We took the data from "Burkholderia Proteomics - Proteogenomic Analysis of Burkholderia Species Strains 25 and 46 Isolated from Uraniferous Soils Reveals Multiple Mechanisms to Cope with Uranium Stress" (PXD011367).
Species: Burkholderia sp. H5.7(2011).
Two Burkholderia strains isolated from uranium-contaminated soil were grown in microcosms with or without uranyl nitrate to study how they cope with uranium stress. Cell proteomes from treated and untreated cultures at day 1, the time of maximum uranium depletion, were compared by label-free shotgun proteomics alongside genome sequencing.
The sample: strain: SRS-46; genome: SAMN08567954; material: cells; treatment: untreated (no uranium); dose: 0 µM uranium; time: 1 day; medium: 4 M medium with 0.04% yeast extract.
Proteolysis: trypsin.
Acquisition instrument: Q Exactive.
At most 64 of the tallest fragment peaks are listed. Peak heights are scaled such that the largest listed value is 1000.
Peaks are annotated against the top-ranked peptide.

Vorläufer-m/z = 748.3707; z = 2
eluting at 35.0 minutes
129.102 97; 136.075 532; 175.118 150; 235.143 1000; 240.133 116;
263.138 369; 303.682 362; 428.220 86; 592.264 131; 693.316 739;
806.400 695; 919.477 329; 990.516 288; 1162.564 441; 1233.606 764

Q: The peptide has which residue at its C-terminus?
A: Arginine (R)

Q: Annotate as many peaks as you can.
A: Imm-Y at 136.075 | y1 at 175.118 | a2 at 235.143 | b2 at 263.138 | y6 at 592.264 | y7 at 693.316 | y8 at 806.400 | y9 at 919.477 | y10 at 990.516 | y12 at 1162.564 | y13 at 1233.606

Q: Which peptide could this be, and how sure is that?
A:
  YVAGDALITGSTGDR (99%)

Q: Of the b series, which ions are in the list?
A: b2.

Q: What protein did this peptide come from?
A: PGDYG family protein (WT26_12205, A0A1B4PRY3, Burkholderia cepacia), residues 44 to 58; the same sequence is also encoded elsewhere (other genes: 10).

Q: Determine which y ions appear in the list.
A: y1, y6, y7, y8, y9, y10, y12 and y13.

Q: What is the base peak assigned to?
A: For m/z 235.143, the assignment is a2: the first 2 residues (YV), charge 1+, minus CO.